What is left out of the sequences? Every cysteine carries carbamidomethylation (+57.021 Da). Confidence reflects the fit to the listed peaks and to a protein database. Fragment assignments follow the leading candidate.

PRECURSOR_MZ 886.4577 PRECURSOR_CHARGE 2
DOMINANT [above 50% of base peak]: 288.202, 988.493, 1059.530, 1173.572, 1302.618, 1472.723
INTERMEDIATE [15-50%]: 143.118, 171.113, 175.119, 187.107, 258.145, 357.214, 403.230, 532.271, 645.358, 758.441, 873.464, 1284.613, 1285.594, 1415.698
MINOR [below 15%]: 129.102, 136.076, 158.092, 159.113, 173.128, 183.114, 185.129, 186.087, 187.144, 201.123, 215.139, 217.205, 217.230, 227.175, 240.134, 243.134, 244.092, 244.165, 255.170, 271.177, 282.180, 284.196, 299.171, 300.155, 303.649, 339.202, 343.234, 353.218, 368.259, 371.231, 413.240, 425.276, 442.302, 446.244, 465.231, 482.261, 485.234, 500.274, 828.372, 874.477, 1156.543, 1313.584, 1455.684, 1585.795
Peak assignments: 175.119 y1, 288.202 y2, 403.230 y3, 532.271 y4, 645.358 y5, 758.441 y6, 873.464 y7, 988.493 y8, 1059.530 y9, 1173.572 y10, 1302.618 y11, 1415.698 y12, 1472.723 y13, 1585.795 y14, 187.107 b2, 357.214 b4, 158.092 y1-NH3, 271.177 y2-NH3, 1156.543 y10-NH3, 1284.613 y11-H2O, 1285.594 y11-NH3, 1455.684 y13-NH3, 282.180 b3-H2O, 339.202 b4-H2O, 159.113 a2, 143.118 IG-CO internal, 171.113 IG internal, 173.128 SI-CO internal, 183.114 SI-H2O internal, 186.087 NA internal, 201.123 SI internal, 215.139 LE-CO internal, 227.175 LI internal, 240.134 SIG-H2O internal, 243.134 LE internal, 244.092 EN internal, 258.145 SIG internal, 284.196 IGL internal, 300.155 GLE internal, 371.231 SIGL internal, 413.240 IGLE internal
Assignment: VSIGLENADDLIEDLR
Est. probability: 99%
Modified residues: none
Monoisotopic mass: 1770.9000 Da
Error: +0.5 ppm
Explained intensity: 88%
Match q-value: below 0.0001
Protein match: O-acetylhomoserine sulfhydrylase (cysD, Q8DTY7)
Residues: 416-431
Order taken from the database: V1-S2

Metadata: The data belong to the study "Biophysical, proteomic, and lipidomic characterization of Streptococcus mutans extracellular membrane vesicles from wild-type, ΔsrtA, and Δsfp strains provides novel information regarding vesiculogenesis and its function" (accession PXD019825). The sample was obtained from Streptococcus mutans serotype C. Recorded for this sample: material: cytoplasmic membrane; medium: Terleckyj defined medium; genotype: sfp deletion. The proteins had been digested by trypsin. Recorded on Q Exactive HF.